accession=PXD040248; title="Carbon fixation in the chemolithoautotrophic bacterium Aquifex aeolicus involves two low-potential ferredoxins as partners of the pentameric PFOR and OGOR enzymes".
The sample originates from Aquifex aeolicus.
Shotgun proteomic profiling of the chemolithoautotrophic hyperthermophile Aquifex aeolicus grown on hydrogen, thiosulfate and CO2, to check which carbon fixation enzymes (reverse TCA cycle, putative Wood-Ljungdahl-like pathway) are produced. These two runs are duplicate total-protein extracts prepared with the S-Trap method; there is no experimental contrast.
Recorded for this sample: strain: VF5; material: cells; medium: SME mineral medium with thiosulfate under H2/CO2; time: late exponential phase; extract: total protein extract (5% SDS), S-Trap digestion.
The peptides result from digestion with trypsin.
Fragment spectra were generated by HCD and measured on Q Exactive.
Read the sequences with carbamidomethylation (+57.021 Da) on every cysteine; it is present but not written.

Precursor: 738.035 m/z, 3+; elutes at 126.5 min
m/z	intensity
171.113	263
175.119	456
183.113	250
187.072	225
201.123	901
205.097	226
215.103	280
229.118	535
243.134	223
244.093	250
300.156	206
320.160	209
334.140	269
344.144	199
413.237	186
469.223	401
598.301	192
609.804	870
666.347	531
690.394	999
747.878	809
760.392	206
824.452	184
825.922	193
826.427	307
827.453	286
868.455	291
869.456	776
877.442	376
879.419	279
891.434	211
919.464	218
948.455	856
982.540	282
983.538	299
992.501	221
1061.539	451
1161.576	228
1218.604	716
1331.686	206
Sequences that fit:
* EVFGEGVYLGGGGYHPYALAR - very likely, 90%
Modified residues: none
Chemical formula: C103H146N26O29
Bonds covered: 9 of 20
Taxon: Aquifex aeolicus
Observed mass: 2211.083 Da
What each peak is: y1 +R 175.119, y6 690.394, y7 +H 827.453, y11 1161.576, y12 +G 1218.604, y12++ 609.804, y13 +L 1331.686, y13++ 666.347, y14++ +Y 747.878, y16++ +GV 825.922, b2 +EV 229.118, a2 201.123, internal LG 171.113, internal GE 187.072, internal FG 205.097, internal GEG 244.093, internal GVY 320.160, internal FGE 334.140, internal HPYA 469.223, y16++ isotope 826.427